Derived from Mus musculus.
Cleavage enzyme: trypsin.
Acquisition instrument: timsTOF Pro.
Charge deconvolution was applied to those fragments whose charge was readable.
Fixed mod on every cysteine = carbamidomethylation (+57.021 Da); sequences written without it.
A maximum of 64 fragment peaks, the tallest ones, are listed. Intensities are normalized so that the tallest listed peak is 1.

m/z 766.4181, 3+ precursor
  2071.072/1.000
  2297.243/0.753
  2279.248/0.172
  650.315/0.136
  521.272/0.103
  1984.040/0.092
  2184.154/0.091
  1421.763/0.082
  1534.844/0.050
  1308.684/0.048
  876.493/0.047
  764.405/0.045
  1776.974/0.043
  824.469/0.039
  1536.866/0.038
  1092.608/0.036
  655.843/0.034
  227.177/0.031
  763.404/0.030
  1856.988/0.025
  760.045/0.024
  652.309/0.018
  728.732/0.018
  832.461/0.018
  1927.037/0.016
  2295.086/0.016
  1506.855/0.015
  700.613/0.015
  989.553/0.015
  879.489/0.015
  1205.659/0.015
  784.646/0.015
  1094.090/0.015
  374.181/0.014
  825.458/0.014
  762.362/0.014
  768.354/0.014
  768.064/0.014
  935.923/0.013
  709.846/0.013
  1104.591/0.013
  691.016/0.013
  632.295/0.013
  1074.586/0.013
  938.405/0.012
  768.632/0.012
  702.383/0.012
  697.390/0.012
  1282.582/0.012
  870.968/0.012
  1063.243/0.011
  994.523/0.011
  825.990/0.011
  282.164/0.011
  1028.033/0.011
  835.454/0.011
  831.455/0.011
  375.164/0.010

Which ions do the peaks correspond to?
521.272: y4 | 650.315: y5 +E | 763.404: y6 +L | 876.493: y7 +L | 989.553: y8 +L | 1104.591: y9 +D | 1205.659: y10 +T | 835.454: y13^2+ +HLK[hydroxyisobutyryl] | 1927.037: y16 +AGE | 1984.040: y17 +G | 2071.072: y18 +S | 2184.154: y19 +L | 227.177: b2 +LL | 1092.608: b10 | 1308.684: b12 +TD | 1421.763: b13 +L | 1534.844: b14 +L | 824.469: b15^2+ +L | 1776.974: b16 +E | 632.295: y5-H2O | 1074.586: b10-H2O | 702.383: b13-H2O^2+ | 1856.988: b17-NH3 | 1506.855: a14 | 2297.243: p | 375.164: int. PYN

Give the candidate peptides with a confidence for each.
LLSGAGEHLK[hydroxyisobutyryl]TDLLLEPYNK, probability 90%

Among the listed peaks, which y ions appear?
y4, y5, y6, y7, y8, y9, y10, y13, y16, y17, y18 and y19.

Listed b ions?
b2, b10, b12, b13, b14, b15 and b16.